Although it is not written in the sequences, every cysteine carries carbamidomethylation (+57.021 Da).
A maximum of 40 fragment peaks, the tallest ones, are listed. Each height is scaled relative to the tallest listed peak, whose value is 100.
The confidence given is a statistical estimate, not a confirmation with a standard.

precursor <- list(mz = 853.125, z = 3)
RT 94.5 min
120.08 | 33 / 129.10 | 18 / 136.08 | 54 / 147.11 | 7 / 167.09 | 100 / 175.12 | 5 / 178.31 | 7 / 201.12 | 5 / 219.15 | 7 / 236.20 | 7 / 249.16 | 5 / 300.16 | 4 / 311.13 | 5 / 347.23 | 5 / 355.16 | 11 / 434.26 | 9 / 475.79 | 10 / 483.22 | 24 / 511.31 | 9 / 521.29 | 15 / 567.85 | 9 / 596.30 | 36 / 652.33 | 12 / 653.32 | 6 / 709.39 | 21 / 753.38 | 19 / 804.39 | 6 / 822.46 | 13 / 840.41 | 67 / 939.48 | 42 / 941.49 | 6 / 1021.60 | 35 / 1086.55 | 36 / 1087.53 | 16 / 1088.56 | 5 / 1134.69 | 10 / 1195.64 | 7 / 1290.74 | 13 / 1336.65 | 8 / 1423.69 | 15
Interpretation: (-17.03)-QTAAQLILKAISSYFVSTMSSSIK
Reliability: almost certain
Alternatives: none
Formula: C115H189N27O36S; Bond coverage: 18 of 23; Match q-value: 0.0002; From protein: Core histone macro-H2A.1 (MACROH2A1, O75367); Species: Homo sapiens; Order not fixed by the main ion series: Q1-A4, S13-Y14, S22-I23
What each peak is: 120.08 imm. F | 129.10 y1-H2O | 136.08 imm. Y | 147.11 y1 | 201.12 internal-IS | 347.23 y3 | 355.16 b4 | 434.26 y4 | 475.79 b9++ | 483.22 b5 | 511.31 b10++ | 521.29 y5 | 567.85 b11++ | 596.30 b6 | 652.33 y6 | 709.39 b7 | 753.38 y7 | 822.46 b8 | 840.41 y8 | 939.48 y9 | 1021.60 b10 | 1086.55 y10 | 1134.69 b11 | 1290.74 b13-H2O | 1336.65 y12 | 1423.69 y13

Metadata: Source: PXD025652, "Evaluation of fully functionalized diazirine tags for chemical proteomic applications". This one is from Homo sapiens. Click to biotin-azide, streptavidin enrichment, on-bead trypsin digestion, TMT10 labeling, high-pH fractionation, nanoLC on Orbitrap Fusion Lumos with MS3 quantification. Digested with trypsin. Precursors were fragmented using HCD; instrument: Orbitrap Fusion Lumos.